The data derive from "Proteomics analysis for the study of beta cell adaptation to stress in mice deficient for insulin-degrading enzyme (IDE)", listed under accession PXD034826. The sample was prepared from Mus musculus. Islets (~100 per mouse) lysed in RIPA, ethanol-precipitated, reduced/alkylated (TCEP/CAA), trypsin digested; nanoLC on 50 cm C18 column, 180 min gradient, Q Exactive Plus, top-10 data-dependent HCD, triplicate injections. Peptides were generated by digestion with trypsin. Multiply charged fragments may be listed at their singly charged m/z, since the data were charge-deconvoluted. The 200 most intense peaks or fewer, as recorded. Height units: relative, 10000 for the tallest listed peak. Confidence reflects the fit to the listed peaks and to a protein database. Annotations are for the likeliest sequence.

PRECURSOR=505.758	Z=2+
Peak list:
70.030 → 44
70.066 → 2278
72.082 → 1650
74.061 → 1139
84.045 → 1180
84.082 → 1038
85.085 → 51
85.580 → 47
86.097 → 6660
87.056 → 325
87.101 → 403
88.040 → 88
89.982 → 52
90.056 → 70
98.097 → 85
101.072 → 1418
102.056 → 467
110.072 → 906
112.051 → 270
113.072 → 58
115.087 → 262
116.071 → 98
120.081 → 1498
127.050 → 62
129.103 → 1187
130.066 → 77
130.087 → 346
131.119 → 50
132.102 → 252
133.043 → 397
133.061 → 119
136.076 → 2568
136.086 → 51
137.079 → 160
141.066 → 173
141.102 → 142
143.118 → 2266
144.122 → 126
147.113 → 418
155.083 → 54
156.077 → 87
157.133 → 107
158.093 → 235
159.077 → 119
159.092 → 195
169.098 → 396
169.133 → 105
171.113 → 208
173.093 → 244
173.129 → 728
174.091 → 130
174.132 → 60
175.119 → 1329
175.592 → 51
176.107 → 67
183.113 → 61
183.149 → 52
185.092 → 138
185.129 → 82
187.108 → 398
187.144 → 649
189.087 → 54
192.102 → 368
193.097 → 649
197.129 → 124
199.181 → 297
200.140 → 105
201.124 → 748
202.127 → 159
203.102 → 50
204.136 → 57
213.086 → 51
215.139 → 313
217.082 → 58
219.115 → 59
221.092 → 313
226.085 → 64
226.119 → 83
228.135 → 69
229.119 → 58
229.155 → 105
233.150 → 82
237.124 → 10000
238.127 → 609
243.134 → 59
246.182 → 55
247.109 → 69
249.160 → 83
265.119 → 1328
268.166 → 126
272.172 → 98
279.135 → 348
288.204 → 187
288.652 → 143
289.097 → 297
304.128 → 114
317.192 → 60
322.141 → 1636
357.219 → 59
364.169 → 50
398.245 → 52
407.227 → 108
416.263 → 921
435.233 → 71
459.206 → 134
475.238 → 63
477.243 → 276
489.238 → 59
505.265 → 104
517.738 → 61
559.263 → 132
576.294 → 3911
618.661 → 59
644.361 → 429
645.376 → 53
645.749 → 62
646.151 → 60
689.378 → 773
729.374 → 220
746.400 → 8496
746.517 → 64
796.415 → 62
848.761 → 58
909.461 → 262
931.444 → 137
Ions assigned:
- y1, 175.119
- y2, 288.204
- y4, 416.263
- y5, 576.294
- y5++, 288.652
- y6, 689.378
- y7, 746.400
- y8, 909.461
- b2, 265.119
- b3, 322.141
- y1-NH3, 158.093
- y5-NH3, 559.263
- y7-NH3, 729.374
- b2-H2O, 247.109
- b3-H2O, 304.128
- a1, 74.061
- a2, 237.124
- internal GI-CO, 143.118
- internal AI-CO, 157.133
- internal GI, 171.113
- internal AI, 185.129
- internal YG-CO, 193.097
- internal YG, 221.092
- internal C(cam)GA, 289.097
- immonium L/I, 86.097
- immonium C(cam), 133.043
- immonium Y, 136.076
- immonium L/I isotope, 87.101
- immonium Y isotope, 137.079
- internal GI-CO isotope, 144.122
- a2 isotope, 238.127
Top candidate: TYGIC(cam)GAIR
ID confidence: 0.99
Mods: carbamidomethylation on C5 | Formula: C43H71N13O13S | Intensity explained: 66% | Measured neutral mass: 1009.501 Da | Order not fixed by the main ion series: G6-A7